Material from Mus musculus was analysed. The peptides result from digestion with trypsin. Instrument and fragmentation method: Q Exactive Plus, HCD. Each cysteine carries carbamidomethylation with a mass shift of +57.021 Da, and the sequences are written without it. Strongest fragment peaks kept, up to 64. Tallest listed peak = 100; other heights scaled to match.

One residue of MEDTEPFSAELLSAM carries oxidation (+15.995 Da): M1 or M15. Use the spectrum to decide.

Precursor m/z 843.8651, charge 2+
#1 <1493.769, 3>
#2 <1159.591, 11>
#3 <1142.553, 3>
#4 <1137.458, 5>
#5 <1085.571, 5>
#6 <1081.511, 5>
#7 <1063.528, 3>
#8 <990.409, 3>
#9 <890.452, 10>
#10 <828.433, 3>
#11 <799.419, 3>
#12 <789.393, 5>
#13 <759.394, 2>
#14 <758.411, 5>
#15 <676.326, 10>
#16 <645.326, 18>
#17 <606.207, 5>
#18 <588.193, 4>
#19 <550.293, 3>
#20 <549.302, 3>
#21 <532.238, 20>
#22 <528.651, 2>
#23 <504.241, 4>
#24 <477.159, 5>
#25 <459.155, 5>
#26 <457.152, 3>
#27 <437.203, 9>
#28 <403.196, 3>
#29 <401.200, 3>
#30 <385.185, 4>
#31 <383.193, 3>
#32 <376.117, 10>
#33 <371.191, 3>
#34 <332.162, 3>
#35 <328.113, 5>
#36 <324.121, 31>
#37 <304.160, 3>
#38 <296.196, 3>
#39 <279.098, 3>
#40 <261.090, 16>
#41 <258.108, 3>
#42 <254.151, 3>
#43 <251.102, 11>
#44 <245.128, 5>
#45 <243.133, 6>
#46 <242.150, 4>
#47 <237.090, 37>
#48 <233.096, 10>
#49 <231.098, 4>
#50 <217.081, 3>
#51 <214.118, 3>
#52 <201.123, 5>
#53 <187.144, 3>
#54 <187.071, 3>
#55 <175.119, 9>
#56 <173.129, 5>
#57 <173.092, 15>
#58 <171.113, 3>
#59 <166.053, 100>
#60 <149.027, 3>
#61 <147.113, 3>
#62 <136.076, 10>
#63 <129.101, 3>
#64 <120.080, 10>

On the basis of y1 at 166.053, y2 at 237.090 and y3 at 324.121, the site that fits is M15, not M1. Site: M15. Peptide: MEDTEPFSAELLSAM[Oxidation].

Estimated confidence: secure
Peak annotations: 120.080 = immonium F, 166.053 = y1, 173.092 = y2-CH4SO, 173.129 = LS-CO internal, 201.123 = LS internal, 217.081 = DT internal, 231.098 = TE internal, 233.096 = a2, 237.090 = y2, 243.133 = EL internal, 245.128 = PF internal, 261.090 = b2, 324.121 = y3, 332.162 = PFS internal, 376.117 = b3, 401.200 = SAEL internal, 403.196 = PFSA internal, 437.203 = y4, 459.155 = b4-H2O, 477.159 = b4, 532.238 = PFSAE internal, 550.293 = y5, 588.193 = b5-H2O, 606.207 = b5, 645.326 = PFSAEL internal, 1081.511 = y10